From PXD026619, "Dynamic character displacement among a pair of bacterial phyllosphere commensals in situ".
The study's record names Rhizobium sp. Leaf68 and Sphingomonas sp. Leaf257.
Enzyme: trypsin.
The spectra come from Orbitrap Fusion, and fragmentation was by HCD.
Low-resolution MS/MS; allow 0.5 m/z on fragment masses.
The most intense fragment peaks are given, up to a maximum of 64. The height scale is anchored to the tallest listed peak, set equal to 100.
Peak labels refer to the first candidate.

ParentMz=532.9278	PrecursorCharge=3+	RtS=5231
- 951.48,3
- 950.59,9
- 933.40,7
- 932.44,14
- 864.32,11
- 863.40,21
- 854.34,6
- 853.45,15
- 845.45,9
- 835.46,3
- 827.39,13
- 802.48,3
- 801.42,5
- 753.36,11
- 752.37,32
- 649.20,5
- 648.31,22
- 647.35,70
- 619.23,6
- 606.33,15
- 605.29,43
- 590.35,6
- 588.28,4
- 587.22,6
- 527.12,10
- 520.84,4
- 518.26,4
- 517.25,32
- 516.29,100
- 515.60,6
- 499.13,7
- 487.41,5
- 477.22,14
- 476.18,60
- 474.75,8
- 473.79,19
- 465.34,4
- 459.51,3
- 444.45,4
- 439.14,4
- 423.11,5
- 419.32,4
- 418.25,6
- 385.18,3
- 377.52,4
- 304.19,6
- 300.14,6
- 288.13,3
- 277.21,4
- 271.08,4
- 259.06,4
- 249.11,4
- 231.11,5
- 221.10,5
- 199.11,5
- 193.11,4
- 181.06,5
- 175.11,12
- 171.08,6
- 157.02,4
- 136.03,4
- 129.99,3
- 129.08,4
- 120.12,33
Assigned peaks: y(1) = 175.11 | y(2) = 288.13 | y(5) = 605.29 | y(6) = 752.37 | y(7) = 853.45 | y(8) = 950.59 | b(2) = 304.19 | b(4) = 516.29 | b(7) = 845.45 | y(7)-H2O = 835.46 | y(8)-H2O = 932.44 | b(7)-H2O = 827.39 | a(1) = 129.08 | y(4) or y(8)^2 = 476.18 | b(5) or y(11)^2 = 647.35 | precursor-H2O^3 = 527.12 | imm(F) = 120.12 | b(4) M+1 = 517.25 | y(5) M+1 = 606.33 | y(6) M+1 = 753.36 | y(7) M+1 = 854.34 | y(8)-H2O M+1 = 933.40 | y(8) M+1 = 951.48
Top hit: RFPDMPTFEGMIR (0.99)
Elemental formula: C71H109N19O19S2; Calculated monoisotopic mass: 1595.7589 Da; Precursor error: +1.7 ppm; Cleavages seen: 8 of 12; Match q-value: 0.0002; Protein: Ubiquinone/menaquinone biosynthesis C-methyltransferase UbiE (ubiE, A0A147I1C4); Protein positions: 206-218; Measured neutral mass: 1595.762 Da; Residues the ladder does not order: R1-F2, P3-D4, E9-M11